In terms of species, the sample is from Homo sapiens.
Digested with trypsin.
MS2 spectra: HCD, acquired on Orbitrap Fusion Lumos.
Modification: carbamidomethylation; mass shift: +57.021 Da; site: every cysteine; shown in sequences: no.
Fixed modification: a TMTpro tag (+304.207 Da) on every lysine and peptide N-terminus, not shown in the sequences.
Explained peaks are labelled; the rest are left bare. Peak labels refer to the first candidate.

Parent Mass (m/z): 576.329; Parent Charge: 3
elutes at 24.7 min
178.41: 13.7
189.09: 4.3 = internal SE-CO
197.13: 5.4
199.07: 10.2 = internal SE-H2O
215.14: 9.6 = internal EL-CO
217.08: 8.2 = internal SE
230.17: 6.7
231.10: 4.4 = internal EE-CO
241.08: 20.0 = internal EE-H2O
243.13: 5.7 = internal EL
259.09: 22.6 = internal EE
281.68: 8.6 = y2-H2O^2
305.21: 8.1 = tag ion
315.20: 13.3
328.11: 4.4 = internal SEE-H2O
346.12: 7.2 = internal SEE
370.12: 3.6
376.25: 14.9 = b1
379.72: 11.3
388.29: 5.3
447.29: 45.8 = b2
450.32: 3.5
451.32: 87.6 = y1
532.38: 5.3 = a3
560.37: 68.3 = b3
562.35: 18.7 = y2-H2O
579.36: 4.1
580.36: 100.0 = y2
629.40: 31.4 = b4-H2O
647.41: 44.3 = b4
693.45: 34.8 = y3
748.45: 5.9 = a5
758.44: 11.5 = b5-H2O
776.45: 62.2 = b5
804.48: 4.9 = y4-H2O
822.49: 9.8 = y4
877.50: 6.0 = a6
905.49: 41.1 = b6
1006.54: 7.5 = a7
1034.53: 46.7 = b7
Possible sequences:
* AALSEEELEK | firm, 99%
PTMs: only the fixed ones | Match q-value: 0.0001 | Taxon: Homo sapiens